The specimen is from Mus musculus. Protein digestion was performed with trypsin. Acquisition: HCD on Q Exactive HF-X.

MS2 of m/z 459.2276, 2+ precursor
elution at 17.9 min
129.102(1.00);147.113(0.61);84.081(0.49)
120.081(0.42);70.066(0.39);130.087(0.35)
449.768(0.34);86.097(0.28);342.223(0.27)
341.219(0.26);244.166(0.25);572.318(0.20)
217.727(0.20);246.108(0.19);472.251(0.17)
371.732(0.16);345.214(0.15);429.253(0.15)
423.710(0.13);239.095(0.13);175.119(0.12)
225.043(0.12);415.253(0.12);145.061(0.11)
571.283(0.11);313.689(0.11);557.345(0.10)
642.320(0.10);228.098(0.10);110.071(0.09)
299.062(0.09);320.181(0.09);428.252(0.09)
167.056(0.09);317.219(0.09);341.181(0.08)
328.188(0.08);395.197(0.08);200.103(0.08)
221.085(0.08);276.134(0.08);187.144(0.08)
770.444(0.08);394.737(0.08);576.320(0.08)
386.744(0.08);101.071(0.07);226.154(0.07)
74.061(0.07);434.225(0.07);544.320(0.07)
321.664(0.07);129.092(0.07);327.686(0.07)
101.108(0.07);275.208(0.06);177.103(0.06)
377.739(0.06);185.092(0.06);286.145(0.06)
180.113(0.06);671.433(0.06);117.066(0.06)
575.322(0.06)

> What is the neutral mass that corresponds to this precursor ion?
Result 916.441 Da; calc: (m/z − 1.00728) × 2.

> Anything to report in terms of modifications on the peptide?
Nope.

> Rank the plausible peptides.
1. AGFAHEASK: 0.99

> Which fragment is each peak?
84.08 = imm. K-NH3; 101.07 = a2; 101.11 = imm. K; 110.07 = imm. H; 120.08 = imm. F; 129.10 = y1-H2O; 130.09 = y1-NH3; 147.11 = y1; 276.13 = b3; 286.15 = y5²⁺; 321.66 = y6²⁺; 395.20 = y7²⁺; 423.71 = y8²⁺; 434.23 = y4; 571.28 = y5; 642.32 = y6

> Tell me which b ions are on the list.
b3.

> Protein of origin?
Proline-rich coiled-coil 2B (Prrc2b, F8WHT3), residues 1025 to 1033.